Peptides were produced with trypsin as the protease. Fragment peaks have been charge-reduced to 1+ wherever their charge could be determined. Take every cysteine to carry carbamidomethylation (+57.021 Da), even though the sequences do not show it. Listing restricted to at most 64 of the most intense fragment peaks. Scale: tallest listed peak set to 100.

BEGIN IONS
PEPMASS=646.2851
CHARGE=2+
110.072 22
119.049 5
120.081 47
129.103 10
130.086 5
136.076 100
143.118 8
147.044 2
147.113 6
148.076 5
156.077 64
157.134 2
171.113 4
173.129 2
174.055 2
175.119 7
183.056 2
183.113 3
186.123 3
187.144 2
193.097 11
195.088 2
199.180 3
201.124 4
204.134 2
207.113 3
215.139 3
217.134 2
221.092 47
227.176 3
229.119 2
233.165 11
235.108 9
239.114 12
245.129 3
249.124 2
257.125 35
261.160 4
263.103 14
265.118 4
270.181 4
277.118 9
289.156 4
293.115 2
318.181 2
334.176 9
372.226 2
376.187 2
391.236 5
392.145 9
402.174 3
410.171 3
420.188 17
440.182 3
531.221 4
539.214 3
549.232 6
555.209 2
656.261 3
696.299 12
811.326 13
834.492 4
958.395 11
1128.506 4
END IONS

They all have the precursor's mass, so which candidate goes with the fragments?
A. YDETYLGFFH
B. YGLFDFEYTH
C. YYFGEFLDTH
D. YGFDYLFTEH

Option B. Matches (b and y ions) = 2 for A, 10 for B, 4 for C and 3 for D.

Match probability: 99%
Annotation: y1 156.077; y2 257.125; y3 420.188; y4 549.232; y5 696.299; y6 811.326; y7 958.395; y9 1128.506; b2 221.092; b3 334.176; y2-H2O 239.114; y3-H2O 402.174; y4-H2O 531.221; a2 193.097; int. GL-CO 143.118; int. GL 171.113; int. LF-CO 233.165; int. FD-CO 235.108; int. FE-CO 249.124; int. LF 261.160; int. FD 263.103; int. YT 265.118; int. FE 277.118; int. EY 293.115; int. GLF 318.181; int. LFD 376.187; int. DFE 392.145; int. FDF 410.171; int. FEY 440.182; int. FDFE 539.214; int. DFEY 555.209; imm(H) 110.072; imm(F) 120.081; imm(Y) 136.076